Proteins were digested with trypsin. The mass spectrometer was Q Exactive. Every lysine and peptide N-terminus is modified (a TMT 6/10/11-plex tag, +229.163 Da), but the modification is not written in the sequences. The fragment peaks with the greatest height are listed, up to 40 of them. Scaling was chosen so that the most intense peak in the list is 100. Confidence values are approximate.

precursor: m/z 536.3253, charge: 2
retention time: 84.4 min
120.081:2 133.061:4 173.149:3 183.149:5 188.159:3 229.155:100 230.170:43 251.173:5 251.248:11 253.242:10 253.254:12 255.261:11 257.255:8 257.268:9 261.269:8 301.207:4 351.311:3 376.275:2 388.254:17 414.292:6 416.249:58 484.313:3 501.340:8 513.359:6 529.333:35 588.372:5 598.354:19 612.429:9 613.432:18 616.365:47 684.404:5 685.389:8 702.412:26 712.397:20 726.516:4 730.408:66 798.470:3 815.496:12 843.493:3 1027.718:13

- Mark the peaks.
  229.16 [y2]; 730.41 [b4]; 416.25 [b1]; 616.37 [b3]; 230.17 [tag ion]; 529.33 [b2]; 702.41 [a4]; 712.40 [b4-H2O]; 598.35 [b3-H2O]; 388.25 [a1]; 815.50 [a5]; 501.34 [a2]; 588.37 [a3]; 843.49 [b5]

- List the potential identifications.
  WISNLPL
Probability correct: 98%

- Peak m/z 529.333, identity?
  m/z 529.333 corresponds to b2, i.e. the first 2 residues (WI), charge 1+.

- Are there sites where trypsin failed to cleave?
  The peptide contains none.

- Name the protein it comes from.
  Uncharacterized protein (KIW84_076554, A0A9D5A1A4, Pisum sativum), residues 466 to 472.